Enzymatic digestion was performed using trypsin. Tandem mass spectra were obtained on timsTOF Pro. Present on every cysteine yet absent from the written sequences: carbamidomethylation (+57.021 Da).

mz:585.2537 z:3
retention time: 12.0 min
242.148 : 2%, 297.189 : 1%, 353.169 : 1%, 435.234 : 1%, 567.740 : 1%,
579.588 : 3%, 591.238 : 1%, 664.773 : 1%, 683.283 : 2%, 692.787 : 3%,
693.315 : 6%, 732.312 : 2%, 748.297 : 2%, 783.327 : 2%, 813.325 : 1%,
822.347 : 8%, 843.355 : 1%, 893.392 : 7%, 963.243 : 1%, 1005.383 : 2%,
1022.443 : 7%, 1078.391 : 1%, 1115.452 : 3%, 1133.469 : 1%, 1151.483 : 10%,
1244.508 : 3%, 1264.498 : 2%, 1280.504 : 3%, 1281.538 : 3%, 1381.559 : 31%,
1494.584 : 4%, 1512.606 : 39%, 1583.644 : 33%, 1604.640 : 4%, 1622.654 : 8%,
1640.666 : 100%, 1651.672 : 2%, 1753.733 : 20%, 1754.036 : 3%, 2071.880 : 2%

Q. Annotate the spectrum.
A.
435.23: y3+
693.32: y5+
822.35: y6+
893.39: y7+
1022.44: y8+
1151.48: y9+
1280.50: y10+
1381.56: y11+
1512.61: y12+
1583.64: y13+
1640.67: y14+
242.15: b3+
732.31: b7+
1133.47: y9-H2O+
567.74: y9-NH3++
1494.58: y12-H2O+
748.30: y12-NH3++
783.33: y13-H2O++
1622.65: y14-H2O+
843.36: b8-H2O+
579.59: precursor-NH3+++

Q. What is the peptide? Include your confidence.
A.
  LGAMTEEEAEEECKK	almost certain

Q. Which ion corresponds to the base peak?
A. The peak at m/z 1640.666 is assigned to y14+, which represents the last 14 residues (GAMTEEEAEEECKK), charge 1+.

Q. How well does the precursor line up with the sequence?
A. The m/z calculates to 585.2588, so the error is -8.7 ppm.